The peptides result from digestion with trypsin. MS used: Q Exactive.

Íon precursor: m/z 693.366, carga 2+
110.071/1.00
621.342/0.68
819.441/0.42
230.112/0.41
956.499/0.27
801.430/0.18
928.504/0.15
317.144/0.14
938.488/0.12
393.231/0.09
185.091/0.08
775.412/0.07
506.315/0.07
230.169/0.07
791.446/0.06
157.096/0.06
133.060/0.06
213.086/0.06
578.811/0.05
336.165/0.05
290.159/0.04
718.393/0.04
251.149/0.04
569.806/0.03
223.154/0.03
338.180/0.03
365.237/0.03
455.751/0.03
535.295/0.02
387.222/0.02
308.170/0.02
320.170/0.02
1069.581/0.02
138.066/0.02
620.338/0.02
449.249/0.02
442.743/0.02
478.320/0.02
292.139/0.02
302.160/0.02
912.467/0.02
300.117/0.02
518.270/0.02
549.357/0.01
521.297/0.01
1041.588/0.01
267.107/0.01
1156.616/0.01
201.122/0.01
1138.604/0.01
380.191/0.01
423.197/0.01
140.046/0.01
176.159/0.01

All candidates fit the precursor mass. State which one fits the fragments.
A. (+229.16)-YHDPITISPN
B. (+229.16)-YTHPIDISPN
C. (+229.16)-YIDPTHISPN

(+229.16)-YIDPTHISPN, candidate C.

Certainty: almost certain
Assignments: 110.071 imm(H) | 133.060 y1+ | 157.096 int(SP-CO) | 185.091 int(SP) | 201.122 int(IS) | 213.086 y2-NH3+ | 223.154 int(HI-CO) | 230.112 y2+ | 230.169 tag ion | 251.149 int(HI) | 300.117 y3-NH3+ | 317.144 y3+ | 320.170 int(HIS-H2O) | 336.165 int(PTH) | 338.180 int(HIS) | 365.237 a1+ | 393.231 b1+ | 449.249 int(PTHI) | 478.320 a2+ | 506.315 b2+ | 535.295 b7++ | 569.806 b8-H2O++ | 578.811 b8++ | 621.342 b3+ | 718.393 b4+ | 791.446 a5+ | 801.430 b5-H2O+ | 819.441 b5+ | 928.504 a6+ | 938.488 b6-H2O+ | 956.499 b6+ | 1041.588 a7+ | 1069.581 b7+ | 1138.604 b8-H2O+ | 1156.616 b8+